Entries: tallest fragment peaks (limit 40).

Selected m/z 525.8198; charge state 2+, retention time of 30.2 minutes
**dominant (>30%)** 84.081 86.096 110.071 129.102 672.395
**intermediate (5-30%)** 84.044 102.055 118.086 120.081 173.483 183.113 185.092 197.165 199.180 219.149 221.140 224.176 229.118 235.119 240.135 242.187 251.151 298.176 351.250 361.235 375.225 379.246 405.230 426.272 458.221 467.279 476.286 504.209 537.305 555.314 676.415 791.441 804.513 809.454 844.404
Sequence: KIHPSLKEV
Posterior probability: 99%
PTMs: none
Mass error: +1.6 ppm
Matched intensity: 66%
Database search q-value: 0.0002
Taxon: Homo sapiens
Order not fixed by the main ion series: K1-I2, P4-L6
Fragment annotation:
84.081	Imm-K-NH3
110.071	Imm-H
672.395	y6
86.096	Imm-L/I
379.246	b3
229.118	y2-H2O
467.279	b8^2
361.235	b3-H2O
118.086	y1
235.119	int. HP
242.187	b2
84.044	Imm-E-H2O
426.272	int. PSLK
555.314	int. PSLKE
804.513	b7
809.454	y7
185.092	int. PS
405.230	y7^2
251.151	int. IH
676.415	b6
791.441	y7-H2O
375.225	y3
102.055	Imm-E
224.176	b2-H2O
351.250	a3
298.176	int. PSL

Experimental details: In terms of species, the sample is from Homo sapiens. Sample details: run type: fraction series; strain: SK-N-MC expressing HLA-A*02:01; material: cells; health: Ewing sarcoma; treatment: interferon gamma; dose: 100 IU/mL; time: 24 h; extract: HLA class I peptides (bb7.2 immunoprecipitation); fraction: 4. Digestion: none; peptides measured without protease treatment. Run on Orbitrap Fusion, fragmented with HCD.